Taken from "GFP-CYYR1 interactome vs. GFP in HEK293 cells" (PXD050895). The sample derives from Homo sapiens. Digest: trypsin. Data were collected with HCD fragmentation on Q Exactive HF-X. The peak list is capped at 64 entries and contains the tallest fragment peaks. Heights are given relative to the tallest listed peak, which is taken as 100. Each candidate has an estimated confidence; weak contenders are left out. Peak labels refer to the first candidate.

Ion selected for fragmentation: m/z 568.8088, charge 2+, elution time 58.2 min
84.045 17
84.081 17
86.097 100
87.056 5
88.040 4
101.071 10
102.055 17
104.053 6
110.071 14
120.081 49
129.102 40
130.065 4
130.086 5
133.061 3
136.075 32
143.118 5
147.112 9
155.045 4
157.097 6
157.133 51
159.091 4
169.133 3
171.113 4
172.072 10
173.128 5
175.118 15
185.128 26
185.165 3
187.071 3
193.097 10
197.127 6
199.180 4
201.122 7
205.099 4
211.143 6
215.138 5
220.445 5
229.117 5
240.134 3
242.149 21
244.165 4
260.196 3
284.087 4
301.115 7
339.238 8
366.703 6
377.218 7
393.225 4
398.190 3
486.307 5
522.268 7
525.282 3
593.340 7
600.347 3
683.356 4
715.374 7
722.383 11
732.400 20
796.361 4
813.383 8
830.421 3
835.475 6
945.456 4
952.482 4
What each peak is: 86.097: immonium L/I, 157.133: a2, 120.081: immonium F, 136.075: immonium Y, 185.128: b2, 242.149: b3, 732.400: y6, 84.081: immonium K-17, 339.238: int PLK, 522.268: y4, 715.374: y6-17, 211.143: int PL, 366.703: y6(2+), 143.118: int IG-28, 87.056: immonium N, 486.307: int PLKF, 171.113: int IG, 952.482: y8, 133.061: y1, 600.347: int PLKFN
Peptide call: AIGYPLKFNN [fairly confident]
Formula: C54H81N13O14 | Explained intensity: 55% | Source protein: Myb/SANT-like DNA-binding domain-containing protein 2 (MSANTD2, Q6P1R3) | Residues: 550-559 | Precursor neutral mass: 1135.603 Da
Probably mixed in: QSRPGTADLEGVIDFSAAHAAR (4+, m/z 568.04): 175.118: y1, 683.356: y7, 813.383: b8, 830.421: y8, 945.456: y9